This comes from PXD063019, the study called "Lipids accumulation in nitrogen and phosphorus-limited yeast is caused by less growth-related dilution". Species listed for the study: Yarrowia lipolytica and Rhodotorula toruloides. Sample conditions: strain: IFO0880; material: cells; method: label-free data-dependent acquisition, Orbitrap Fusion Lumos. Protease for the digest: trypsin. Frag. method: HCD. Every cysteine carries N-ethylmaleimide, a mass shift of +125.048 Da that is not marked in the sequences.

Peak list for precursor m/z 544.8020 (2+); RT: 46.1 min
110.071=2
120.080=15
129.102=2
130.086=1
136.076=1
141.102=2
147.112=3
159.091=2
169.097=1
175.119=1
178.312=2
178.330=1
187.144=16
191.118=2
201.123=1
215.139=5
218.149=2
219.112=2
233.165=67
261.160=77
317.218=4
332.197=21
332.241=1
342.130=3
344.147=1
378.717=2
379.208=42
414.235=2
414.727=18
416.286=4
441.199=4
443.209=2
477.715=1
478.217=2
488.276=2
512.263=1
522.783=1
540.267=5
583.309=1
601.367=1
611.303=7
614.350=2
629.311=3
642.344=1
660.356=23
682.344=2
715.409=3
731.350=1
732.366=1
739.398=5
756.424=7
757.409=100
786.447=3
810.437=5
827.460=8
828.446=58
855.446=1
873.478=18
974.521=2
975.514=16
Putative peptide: IFAPN(deam)EVVAK
Chance of being right: 0.98
Monoisotopic mass: 1087.5914 Da; Precursor mass error: -1.8 ppm; Explained intensity: 83%; Backbone bonds with an ion: 8 of 9; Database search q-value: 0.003; Precursor neutral mass: 1087.589 Da; Order taken from the database: N5-E6
Peak assignments: 120.080 Imm-F; 129.102 y1-H2O; 130.086 y1-NH3; 141.102 int AP-CO; 147.112 y1; 169.097 int AP; 191.118 int FA-CO; 201.123 y2-NH3; 218.149 y2; 219.112 int FA; 233.165 a2; 261.160 b2; 317.218 y3; 332.197 b3; 342.130 int PN(deam)E; 344.147 int N(deam)EV; 379.208 y7++; 414.727 y8++; 416.286 y4; 441.199 int PN(deam)EV; 540.267 int PN(deam)EVV; 611.303 int PN(deam)EVVA; 642.344 y6-H2O; 660.356 y6; 739.398 y7-H2O; 757.409 y7; 810.437 y8-H2O; 828.446 y8; 975.514 y9